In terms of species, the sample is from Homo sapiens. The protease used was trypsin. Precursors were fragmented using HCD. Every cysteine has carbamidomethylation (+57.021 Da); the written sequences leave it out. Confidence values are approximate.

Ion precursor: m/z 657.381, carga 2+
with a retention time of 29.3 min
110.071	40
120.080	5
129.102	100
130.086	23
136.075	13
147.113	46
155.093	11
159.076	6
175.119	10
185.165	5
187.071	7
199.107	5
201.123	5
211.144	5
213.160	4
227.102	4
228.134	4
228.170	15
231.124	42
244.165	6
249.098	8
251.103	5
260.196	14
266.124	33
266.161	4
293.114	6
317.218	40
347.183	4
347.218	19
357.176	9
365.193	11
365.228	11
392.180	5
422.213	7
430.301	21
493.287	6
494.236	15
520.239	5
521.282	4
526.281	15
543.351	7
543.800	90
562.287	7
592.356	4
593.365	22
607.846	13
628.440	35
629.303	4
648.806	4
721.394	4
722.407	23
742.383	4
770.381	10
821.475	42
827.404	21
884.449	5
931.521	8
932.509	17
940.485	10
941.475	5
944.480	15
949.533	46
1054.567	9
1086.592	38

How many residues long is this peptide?
11 residues long.

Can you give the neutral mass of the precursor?
Neutral mass = 2 × (m/z − 1.00728) = 1312.747 Da.

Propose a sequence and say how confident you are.
1. VKHQVEYLGLK 99%

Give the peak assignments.
129.102 -> y1-H2O | 543.800 -> y9++ | 949.533 -> y8 | 147.113 -> y1 | 821.475 -> y7 | 110.071 -> imm. H | 317.218 -> y3 | 1086.592 -> y9 | 266.124 -> int(HQ) | 722.407 -> y6 | 130.086 -> y1-NH3 | 593.365 -> y5 | 430.301 -> y4 | 347.218 -> b3-H2O | 932.509 -> y8-NH3 | 228.170 -> b2 | 494.236 -> int(HQVE) | 260.196 -> y2 | 607.846 -> y10++ | 136.075 -> imm. Y | 365.228 -> b3 | 365.193 -> int(HQV) | 357.176 -> int(QVE) | 1054.567 -> b9 | 931.521 -> y8-H2O | 493.287 -> b4 | 293.114 -> int(EY) | 392.180 -> int(VEY) | 520.239 -> int(QVEY) | 211.144 -> b2-NH3 | 266.161 -> int(KH) | 228.134 -> int(QV) | 592.356 -> b5 | 721.394 -> b6